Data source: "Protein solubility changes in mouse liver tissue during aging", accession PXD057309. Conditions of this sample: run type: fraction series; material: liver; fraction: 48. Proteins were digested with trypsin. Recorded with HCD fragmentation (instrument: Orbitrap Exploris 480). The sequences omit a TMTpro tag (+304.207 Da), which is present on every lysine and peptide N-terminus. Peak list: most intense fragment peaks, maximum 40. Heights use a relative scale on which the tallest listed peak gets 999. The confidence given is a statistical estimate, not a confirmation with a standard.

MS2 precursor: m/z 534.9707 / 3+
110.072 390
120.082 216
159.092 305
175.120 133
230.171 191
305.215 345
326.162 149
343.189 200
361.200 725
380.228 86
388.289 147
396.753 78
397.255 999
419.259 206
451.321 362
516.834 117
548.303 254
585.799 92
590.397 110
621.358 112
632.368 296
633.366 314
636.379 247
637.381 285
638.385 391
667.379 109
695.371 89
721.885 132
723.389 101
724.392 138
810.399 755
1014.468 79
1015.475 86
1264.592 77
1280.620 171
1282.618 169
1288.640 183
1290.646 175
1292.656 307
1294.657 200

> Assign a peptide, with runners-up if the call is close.
NEFDWRK (99%)

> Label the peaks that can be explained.
y3++ (397.255), b4 (810.399), y1 (451.321), tag ion (305.215), imm W (159.092), b2 (548.303), imm F (120.082), b1 (419.259), y2-NH3 (590.397), a3 (667.379), b3 (695.371)

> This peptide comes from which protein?
Epoxide hydrolase 1 (Ephx1, Q9D379), residues 99 to 105.

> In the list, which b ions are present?
b1, b2, b3 and b4.

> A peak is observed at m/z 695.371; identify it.
mz=695.371; ion=b3; description=the first 3 residues (NEF), charge 1+